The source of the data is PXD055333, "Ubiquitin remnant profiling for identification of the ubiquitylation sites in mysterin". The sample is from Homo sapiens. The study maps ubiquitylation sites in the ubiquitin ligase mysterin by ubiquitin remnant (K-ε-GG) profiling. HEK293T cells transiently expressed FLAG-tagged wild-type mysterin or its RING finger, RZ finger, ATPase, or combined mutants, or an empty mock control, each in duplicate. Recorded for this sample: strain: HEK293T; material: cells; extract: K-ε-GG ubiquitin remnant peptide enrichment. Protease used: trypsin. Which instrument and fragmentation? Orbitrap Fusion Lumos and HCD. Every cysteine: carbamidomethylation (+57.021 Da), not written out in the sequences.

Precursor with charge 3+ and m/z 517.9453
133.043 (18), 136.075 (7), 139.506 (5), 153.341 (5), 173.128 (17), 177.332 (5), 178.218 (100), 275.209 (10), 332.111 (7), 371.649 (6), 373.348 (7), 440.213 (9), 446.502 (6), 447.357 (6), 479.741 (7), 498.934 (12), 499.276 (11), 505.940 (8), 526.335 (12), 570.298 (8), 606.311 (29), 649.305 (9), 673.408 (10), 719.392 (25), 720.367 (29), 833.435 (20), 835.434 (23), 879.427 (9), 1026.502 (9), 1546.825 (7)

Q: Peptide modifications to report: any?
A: Yes, as follows: a diglycine remnant of ubiquitin on K1.

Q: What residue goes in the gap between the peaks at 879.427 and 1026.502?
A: The spacing of 147.075 matches phenylalanine (F), whose residue mass is 147.068.

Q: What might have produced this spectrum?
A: K(gg)AVLFCLSEDKK [very high]

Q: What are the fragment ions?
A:
133.043  imm. C(cam)
275.209  y2+
332.111  int(SED)
440.213  y7++
526.335  b4+
570.298  y9++
606.311  y5+
673.408  b5+
719.392  y6+
833.435  b6+
879.427  y7+
1026.502  y8+

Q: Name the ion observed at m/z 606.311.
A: Peak at m/z 606.311, assigned y5+: the last 5 residues (SEDKK), charge 1+.

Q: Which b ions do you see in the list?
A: b4, b5 and b6.